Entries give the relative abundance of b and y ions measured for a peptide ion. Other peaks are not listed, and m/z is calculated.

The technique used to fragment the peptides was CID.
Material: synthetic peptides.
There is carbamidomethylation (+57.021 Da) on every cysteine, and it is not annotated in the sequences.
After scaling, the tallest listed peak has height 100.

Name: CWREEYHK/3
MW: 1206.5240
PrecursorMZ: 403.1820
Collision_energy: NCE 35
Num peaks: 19
147.113 17 y(1)
224.121 18 y(3)++
252.113 10 b(3)++
284.172 8 y(2)
288.642 7 y(4)++
316.634 14 b(4)++
347.117 12 b(2)
381.155 29 b(5)++
431.214 71 y(6)++
447.235 19 y(3)
462.687 5 b(6)++
503.218 5 b(3)
524.254 30 y(7)++
531.217 100 b(7)++
576.278 7 y(4)
632.261 5 b(4)
705.320 5 y(5)
761.304 8 b(5)
924.367 15 b(6)

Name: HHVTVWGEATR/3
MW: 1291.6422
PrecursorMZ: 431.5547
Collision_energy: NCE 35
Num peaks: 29
138.066 1 b(2)++
174.106 1 y(3)++
175.119 3 y(1)
238.124 2 b(4)++
238.627 1 y(4)++
267.138 9 y(5)++
275.125 2 b(2)
276.167 6 y(2)
287.658 7 b(5)++
347.204 20 y(3)
360.177 100 y(6)++
374.194 3 b(3)
380.698 77 b(6)++
409.209 43 b(7)++
409.711 43 y(7)++
473.730 22 b(8)++
475.241 9 b(4)
476.246 20 y(4)
509.249 11 b(9)++
533.268 74 y(5)
559.773 3 b(10)++
574.310 62 b(5)
578.299 1 y(10)++
719.347 21 y(6)
760.389 9 b(6)
817.410 2 b(7)
818.416 1 y(7)
919.463 1 y(8)
946.453 1 b(8)

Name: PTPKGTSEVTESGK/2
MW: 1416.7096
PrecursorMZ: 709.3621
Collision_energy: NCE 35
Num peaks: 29
204.134 1 y(2)
291.166 3 y(3)
296.160 1 b(3)
420.209 1 y(4)
424.255 1 b(4)
469.227 1 y(9)++
481.277 1 b(5)
499.761 1 b(10)++
521.257 2 y(5)
561.786 2 y(11)++
564.283 1 b(11)++
582.325 1 b(6)
610.312 100 y(12)++
620.325 3 y(6)
636.309 2 b(13)++
660.836 6 y(13)++
669.357 3 b(7)
749.368 1 y(7)
798.399 1 b(8)
836.400 2 y(8)
897.468 1 b(9)
937.447 3 y(9)
994.469 18 y(10)
998.515 1 b(10)
1122.564 3 y(11)
1127.558 3 b(11)
1214.590 1 b(12)
1219.616 6 y(12)
1271.611 2 b(13)

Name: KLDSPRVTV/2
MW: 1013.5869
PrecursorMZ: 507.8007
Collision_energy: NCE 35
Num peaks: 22
219.134 5 y(2)
222.626 1 b(4)++
242.186 11 b(2)
271.153 1 b(5)++
286.182 2 y(5)++
318.202 1 y(3)
329.698 1 y(6)++
349.203 4 b(6)++
357.213 32 b(3)
387.211 1 y(7)++
398.737 5 b(7)++
444.245 4 b(4)
449.261 47 b(8)++
474.303 3 y(4)
541.298 1 b(5)
571.356 24 y(5)
658.388 77 y(6)
697.399 2 b(6)
773.415 100 y(7)
796.468 4 b(7)
886.499 83 y(8)
897.515 3 b(8)

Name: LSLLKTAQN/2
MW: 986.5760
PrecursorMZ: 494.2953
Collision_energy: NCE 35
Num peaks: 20
201.123 29 b(2)
261.119 11 y(2)
278.197 1 b(5)++
314.207 25 b(3)
332.156 4 y(3)
337.695 1 y(6)++
364.239 1 b(7)++
394.237 55 y(7)++
427.292 43 b(4)
428.269 16 b(8)++
433.204 17 y(4)
437.753 11 y(8)++
555.386 12 b(5)
561.299 100 y(5)
656.434 6 b(6)
674.383 82 y(6)
727.471 21 b(7)
787.467 85 y(7)
855.530 73 b(8)
874.499 13 y(8)

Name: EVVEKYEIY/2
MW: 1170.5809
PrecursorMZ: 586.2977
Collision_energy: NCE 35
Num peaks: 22
182.081 58 y(1)
229.118 22 b(2)
293.166 5 b(5)++
295.165 33 y(2)
328.187 5 b(3)
358.187 1 y(5)++
422.708 1 y(6)++
424.208 2 y(3)
439.219 10 b(7)++
457.229 5 b(4)
472.242 27 y(7)++
495.761 23 b(8)++
521.776 1 y(8)++
585.324 1 b(5)
587.271 1 y(4)
715.366 36 y(5)
748.388 3 b(6)
844.409 51 y(6)
877.430 27 b(7)
943.477 57 y(7)
990.514 100 b(8)
1042.546 1 y(8)

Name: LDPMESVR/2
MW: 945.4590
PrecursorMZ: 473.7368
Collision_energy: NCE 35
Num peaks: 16
175.119 2 y(1)
229.118 8 b(2)
274.187 1 y(2)
311.155 1 y(5)++
326.171 1 b(3)
359.681 100 y(6)++
361.219 2 y(3)
417.195 2 y(7)++
457.212 2 b(4)
490.262 2 y(4)
586.254 1 b(5)
621.302 1 y(5)
673.286 1 b(6)
718.355 20 y(6)
772.355 1 b(7)
833.382 1 y(7)

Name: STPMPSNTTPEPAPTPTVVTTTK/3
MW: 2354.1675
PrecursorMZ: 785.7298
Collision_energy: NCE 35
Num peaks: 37
248.160 1 y(2)
275.166 1 y(5)++
286.140 1 b(3)
349.208 1 y(3)
417.180 20 b(4)
423.750 15 y(8)++
450.256 3 y(4)
474.274 2 y(9)++
514.233 28 b(5)
522.800 72 y(10)++
549.324 4 y(5)
558.319 1 y(11)++
601.265 2 b(6)
606.845 52 y(12)++
648.393 5 y(6)
671.367 4 y(13)++
715.308 8 b(7)
719.893 66 y(14)++
749.440 12 y(7)
770.417 43 y(15)++
816.356 9 b(8)
820.941 8 y(16)++
846.493 33 y(8)
917.403 15 b(9)
921.478 1 y(18)++
947.541 5 y(9)
970.005 100 y(19)++
1044.594 64 y(10)
1084.051 39 y(21)++
1115.631 2 y(11)
1143.499 20 b(11)
1212.683 13 y(12)
1240.551 1 b(12)
1311.589 26 b(13)
1341.726 1 y(13)
1438.779 1 y(14)
1509.689 2 b(15)